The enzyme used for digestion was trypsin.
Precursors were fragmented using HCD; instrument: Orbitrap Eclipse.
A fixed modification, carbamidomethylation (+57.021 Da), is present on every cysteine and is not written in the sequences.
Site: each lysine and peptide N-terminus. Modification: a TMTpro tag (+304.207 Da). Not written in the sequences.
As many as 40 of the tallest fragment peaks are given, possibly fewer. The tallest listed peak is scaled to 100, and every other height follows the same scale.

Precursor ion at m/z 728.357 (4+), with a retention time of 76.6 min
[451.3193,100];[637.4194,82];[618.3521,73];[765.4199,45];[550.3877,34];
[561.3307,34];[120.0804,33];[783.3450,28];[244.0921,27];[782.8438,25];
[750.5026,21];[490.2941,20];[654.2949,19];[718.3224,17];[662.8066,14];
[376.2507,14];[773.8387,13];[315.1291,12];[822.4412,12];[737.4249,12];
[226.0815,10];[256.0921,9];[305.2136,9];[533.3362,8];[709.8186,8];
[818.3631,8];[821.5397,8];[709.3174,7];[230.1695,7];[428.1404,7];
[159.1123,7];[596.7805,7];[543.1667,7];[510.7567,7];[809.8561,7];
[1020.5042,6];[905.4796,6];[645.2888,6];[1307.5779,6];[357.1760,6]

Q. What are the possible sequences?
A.
* AGGAGFGT(+79.97)DGDDQEAINEAISVK: 0.99

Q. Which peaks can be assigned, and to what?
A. 120.0804 F immonium; 244.0921 internal DQ; 305.2136 tag ion; 315.1291 internal NEA; 357.1760 internal INE; 376.2507 b1+; 451.3193 y1+; 490.2941 b3+; 533.3362 a4+; 550.3877 y2+; 561.3307 b4+; 618.3521 b5+; 637.4194 y3+; 737.4249 a6+; 750.5026 y4+; 765.4199 b6+; 821.5397 y5+; 822.4412 b7+; 905.4796 b8-H3PO4+; 1020.5042 b9-H3PO4+; 1307.5779 b12-H3PO4+

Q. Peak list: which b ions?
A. b1, b3, b4, b5, b6 and b7.

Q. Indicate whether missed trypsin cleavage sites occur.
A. No missed sites.